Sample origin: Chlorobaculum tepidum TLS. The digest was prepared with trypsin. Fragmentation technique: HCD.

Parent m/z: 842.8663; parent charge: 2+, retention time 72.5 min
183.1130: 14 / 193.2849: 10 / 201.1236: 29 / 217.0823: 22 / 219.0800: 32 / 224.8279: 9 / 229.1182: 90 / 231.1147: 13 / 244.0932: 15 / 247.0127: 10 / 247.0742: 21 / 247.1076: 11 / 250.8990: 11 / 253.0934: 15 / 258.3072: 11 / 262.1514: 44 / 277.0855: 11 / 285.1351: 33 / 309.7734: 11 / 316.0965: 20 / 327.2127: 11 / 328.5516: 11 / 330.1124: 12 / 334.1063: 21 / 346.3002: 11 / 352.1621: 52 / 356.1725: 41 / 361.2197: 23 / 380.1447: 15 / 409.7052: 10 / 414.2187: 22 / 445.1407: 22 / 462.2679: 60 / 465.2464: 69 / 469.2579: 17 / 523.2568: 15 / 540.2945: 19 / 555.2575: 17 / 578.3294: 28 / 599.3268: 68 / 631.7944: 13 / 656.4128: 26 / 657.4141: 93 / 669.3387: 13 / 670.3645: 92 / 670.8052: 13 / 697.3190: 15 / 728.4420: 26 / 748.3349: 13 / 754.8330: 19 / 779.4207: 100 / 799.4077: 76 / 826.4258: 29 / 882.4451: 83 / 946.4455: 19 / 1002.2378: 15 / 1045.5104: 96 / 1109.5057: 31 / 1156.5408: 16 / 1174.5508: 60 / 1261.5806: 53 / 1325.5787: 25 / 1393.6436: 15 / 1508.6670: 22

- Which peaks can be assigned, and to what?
  262.15 (y_2+ +SR) | 361.22 (y_3+ +V) | 462.27 (y_4+ +T) | 599.33 (y_5+ +H) | 670.36 (y_6+ +A) | 799.41 (y_7+ +E) | 946.45 (y_8+ +M(+15.99)) | 1109.51 (y_9+ +Y) | 555.26 (y_9++) | 1325.58 (y_11+ +SE) | 229.12 (b_2+ +ID) | 882.45 (y_8-CH4SO+) | 1045.51 (y_9-CH4SO+) | 523.26 (y_9-CH4SO++) | 1174.55 (y_10-CH4SO+) | 1261.58 (y_11-CH4SO+) | 201.12 (a_2+) | 316.10 (DMS-H2O internal) | 334.11 (DMS internal) | 380.14 (SEY internal)

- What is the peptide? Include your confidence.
  IDMSEYM(+15.99)EAHTVSR (firm, 99%)